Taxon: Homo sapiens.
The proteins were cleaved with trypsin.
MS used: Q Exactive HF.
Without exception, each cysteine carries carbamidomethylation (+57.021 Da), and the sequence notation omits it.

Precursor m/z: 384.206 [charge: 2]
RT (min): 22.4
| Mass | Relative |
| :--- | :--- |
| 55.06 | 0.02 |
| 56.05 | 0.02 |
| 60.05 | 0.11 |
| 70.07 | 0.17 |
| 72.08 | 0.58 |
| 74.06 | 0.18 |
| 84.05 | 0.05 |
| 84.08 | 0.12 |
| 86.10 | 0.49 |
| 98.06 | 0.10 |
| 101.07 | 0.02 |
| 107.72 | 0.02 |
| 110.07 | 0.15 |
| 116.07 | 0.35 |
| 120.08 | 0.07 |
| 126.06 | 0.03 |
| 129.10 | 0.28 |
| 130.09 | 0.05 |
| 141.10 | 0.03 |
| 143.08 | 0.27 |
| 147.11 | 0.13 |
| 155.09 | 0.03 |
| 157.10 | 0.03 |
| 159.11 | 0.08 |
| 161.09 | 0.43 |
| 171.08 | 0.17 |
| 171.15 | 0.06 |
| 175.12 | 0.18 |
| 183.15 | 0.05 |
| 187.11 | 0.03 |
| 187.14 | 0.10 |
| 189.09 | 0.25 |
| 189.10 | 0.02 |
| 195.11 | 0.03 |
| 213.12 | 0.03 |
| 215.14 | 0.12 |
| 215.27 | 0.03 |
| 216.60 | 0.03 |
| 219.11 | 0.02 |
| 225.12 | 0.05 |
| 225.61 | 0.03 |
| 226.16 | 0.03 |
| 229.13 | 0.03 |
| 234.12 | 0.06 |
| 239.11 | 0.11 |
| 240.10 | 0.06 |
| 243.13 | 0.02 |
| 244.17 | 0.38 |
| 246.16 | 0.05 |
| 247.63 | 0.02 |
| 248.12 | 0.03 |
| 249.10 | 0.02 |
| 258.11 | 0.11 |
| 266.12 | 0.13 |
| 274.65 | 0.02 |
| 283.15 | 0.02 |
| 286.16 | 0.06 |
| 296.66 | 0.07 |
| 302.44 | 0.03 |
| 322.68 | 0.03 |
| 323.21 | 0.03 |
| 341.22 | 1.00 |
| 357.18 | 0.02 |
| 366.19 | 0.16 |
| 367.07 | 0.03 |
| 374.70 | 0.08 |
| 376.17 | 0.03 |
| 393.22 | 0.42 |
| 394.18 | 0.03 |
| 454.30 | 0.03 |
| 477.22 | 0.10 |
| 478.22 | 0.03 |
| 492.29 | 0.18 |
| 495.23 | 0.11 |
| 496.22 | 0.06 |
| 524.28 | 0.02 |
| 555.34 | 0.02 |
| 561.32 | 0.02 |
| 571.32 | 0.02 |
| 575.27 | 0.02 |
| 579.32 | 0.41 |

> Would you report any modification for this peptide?
No.

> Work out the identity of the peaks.
175.12,y1 +R
246.16,y2 +A
393.22,y3 +F
492.29,y4 +V
579.32,y5 +S
189.09,b2 +ST
229.13,y2-NH3
561.32,y5-H2O
171.08,b2-H2O
258.11,b3-H2O
60.05,a1
161.09,a2
72.08,immonium V
74.06,immonium T
120.08,immonium F

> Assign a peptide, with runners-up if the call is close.
1. STSVFAR 0.99

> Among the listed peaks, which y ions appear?
y1, y2, y3, y4 and y5.